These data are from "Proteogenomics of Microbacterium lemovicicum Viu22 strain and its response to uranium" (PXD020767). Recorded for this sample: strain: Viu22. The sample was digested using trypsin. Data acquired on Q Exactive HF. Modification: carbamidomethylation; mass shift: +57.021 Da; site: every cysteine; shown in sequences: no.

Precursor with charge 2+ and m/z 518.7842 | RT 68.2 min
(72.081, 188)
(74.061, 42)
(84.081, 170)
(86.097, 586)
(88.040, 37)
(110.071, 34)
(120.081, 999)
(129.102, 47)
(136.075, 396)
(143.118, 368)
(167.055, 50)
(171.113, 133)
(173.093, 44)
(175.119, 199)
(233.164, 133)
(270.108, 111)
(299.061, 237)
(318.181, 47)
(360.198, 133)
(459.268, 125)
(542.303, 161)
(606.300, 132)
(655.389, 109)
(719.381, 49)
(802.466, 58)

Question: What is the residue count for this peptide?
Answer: Length: 9 residues.

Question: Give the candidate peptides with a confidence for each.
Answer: GLFLM[+15.9949]VGQR
How sure: 99%

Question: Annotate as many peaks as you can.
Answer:
mz,ion
72.081,immonium V
86.097,immonium L/I
120.081,immonium F
143.118,a2
171.113,b2
175.119,y1
318.181,b3
360.198,y3
459.268,y4
542.303,y5-CH4SO
606.300,y5
655.389,y6-CH4SO
719.381,y6

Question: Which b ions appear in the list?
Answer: b2 and b3.

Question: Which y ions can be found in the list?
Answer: y1, y3, y4, y5 and y6.

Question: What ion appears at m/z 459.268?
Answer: Peak at m/z 459.268, assigned y4: the last 4 residues (VGQR), charge 1+.